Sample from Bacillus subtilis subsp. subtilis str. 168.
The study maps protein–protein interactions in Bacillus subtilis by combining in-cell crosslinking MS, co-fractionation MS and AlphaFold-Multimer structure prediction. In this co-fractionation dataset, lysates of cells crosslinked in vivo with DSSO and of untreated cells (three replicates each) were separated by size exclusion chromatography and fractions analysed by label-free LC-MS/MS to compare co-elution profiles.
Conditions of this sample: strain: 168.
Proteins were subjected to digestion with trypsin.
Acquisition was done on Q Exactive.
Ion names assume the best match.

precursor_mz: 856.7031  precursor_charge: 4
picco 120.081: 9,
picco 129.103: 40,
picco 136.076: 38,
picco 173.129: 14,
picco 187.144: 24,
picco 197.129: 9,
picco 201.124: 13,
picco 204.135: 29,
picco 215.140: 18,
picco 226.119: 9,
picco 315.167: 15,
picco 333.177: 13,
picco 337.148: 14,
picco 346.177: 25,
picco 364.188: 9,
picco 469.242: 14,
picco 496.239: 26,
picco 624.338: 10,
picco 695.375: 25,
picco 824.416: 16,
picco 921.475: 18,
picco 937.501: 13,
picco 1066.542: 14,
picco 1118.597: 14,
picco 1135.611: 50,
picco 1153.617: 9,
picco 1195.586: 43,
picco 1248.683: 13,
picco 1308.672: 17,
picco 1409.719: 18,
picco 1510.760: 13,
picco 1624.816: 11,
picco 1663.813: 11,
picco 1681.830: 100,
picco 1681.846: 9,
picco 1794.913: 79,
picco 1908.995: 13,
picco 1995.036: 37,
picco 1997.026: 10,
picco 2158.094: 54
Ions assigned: 129.103 -> y1-H2O, 136.076 -> immonium Y, 173.129 -> int(SI-CO), 187.144 -> int(LT-CO), 197.129 -> int(LT-H2O), 201.124 -> int(SI), 204.135 -> y2, 215.140 -> int(LT), 226.119 -> b4-H2O(2+), 315.167 -> y3-H2O, 333.177 -> y3, 346.177 -> int(IYS-H2O), 364.188 -> int(IYS), 469.242 -> b4, 496.239 -> y4, 624.338 -> y5, 695.375 -> y6, 824.416 -> y7, 921.475 -> b9-H2O, 937.501 -> y8, 1066.542 -> y9, 1135.611 -> b11-H2O, 1153.617 -> b11, 1195.586 -> y10, 1308.672 -> y11, 1409.719 -> y12, 1510.760 -> y13, 1624.816 -> y14, 1663.813 -> y15-H2O, 1681.830 -> y15, 1794.913 -> y16, 1995.036 -> y18, 2158.094 -> y19
What it could be:
#1 ENKPGVSNLLTIYSILGNTTIEELEAKYEGK, probability 99%
Cleavages seen: 19 of 30; Protein match: Tryptophan--tRNA ligase (trpS, P21656); Position in protein: 234-264; Observed mass: 3422.783 Da; Residues whose order the peaks leave open: E1-P4, G5-T11, S14-I15, G30-K31